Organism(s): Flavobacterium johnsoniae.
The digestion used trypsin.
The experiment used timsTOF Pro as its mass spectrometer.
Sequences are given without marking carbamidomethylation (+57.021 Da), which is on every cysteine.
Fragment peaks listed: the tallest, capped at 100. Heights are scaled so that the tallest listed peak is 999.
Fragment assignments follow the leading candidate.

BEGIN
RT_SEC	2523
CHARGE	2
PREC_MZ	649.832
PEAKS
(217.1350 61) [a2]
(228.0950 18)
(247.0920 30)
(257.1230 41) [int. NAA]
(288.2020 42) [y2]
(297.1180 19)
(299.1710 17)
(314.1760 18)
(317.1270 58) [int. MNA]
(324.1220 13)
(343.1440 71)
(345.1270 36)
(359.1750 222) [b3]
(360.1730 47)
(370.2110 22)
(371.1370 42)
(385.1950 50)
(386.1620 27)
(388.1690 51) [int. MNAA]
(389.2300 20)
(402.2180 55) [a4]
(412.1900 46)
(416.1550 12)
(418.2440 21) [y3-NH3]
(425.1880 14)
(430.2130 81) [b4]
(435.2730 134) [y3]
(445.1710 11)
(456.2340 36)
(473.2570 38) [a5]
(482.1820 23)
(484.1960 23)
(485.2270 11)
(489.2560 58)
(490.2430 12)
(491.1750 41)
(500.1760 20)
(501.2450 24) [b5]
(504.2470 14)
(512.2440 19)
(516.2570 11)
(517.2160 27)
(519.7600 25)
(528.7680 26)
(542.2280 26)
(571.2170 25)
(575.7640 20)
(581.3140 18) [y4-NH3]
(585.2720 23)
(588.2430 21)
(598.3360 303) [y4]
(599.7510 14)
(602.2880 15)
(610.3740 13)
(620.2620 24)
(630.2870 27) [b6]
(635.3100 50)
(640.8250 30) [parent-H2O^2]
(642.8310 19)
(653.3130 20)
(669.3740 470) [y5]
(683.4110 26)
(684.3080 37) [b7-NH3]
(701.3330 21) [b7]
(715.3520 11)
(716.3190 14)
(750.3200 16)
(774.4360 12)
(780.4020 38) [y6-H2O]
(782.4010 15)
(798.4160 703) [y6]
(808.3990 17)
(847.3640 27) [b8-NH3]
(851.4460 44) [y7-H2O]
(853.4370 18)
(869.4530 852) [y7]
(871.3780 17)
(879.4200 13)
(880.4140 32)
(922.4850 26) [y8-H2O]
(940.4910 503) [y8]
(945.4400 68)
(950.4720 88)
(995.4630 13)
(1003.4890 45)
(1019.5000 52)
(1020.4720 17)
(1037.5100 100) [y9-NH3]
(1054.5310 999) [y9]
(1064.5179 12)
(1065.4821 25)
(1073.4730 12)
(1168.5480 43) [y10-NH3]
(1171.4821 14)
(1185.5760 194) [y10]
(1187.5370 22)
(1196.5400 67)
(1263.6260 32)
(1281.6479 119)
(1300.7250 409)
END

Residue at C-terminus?
R (arginine).

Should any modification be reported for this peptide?
None.

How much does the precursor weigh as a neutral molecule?
Neutral mass: 1297.649 Da; formula: (m/z − 1.00728) × 2.

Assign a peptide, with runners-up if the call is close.
LMNAAEAYFLR
Confidence: 99%

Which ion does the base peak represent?
Peak m/z 1054.5310 -> y9: the last 9 residues (NAAEAYFLR), charge 1+.

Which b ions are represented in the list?
b3, b4, b5, b6 and b7.

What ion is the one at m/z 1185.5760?
Ion: y10. m/z: 1185.5760. Corresponds to the last 10 residues (MNAAEAYFLR), charge 1+.

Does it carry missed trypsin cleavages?
No missed sites.